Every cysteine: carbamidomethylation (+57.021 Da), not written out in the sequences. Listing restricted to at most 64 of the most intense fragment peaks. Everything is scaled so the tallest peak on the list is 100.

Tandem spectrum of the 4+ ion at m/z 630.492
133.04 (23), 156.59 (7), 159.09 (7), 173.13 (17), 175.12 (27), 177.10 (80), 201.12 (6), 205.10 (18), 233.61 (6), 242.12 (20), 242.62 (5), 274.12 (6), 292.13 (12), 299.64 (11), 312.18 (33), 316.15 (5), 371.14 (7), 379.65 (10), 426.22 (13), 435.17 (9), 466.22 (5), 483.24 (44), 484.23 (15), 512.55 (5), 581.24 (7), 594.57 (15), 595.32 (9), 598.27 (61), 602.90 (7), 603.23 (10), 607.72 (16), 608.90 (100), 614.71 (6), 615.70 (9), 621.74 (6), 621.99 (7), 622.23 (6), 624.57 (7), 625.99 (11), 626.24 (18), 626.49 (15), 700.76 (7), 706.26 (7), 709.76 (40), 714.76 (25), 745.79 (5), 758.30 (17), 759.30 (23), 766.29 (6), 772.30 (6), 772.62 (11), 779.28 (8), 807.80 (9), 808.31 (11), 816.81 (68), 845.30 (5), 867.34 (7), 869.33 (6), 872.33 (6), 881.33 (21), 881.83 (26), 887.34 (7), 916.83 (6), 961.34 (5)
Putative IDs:
#1 GFSLDATGLNCEDVDECDGNHR with a calcium ion in place of two protons (+37.947 Da) (unlocalised) (prob. 0.40)
Measured neutral mass: 2517.939 Da
Peaks accounted for:
133.04 C(cam) immonium
156.59 y2++
173.13 int. SL-CO
175.12 y1
177.10 a2
201.12 int. SL
205.10 b2
233.61 y4-NH3++
242.12 y4++
274.12 b3-H2O
292.13 b3
299.64 y5++
312.18 y2
316.15 int. SLD
371.14 y6-NH3++
379.65 y6++
426.22 y3
435.17 y7-H2O++
466.22 y4-NH3
483.24 y4
581.24 y5-NH3
598.27 y5
625.99 p-H2O++++
626.24 p-NH3++++
626.49 p-NH3++++ iso1
758.30 y6
869.33 y7-H2O
887.34 y7

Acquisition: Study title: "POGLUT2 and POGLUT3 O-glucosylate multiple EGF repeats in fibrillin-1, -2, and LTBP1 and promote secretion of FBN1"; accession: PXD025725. The sample analysed here came from Homo sapiens. Sample details: strain: HEK293T; material: recombinant protein purified from conditioned medium; genotype: wild type; protein: FBN2 C-terminal fragment. The enzyme used for digestion was trypsin. Fragmentation was carried out by HCD, with Q Exactive as the instrument.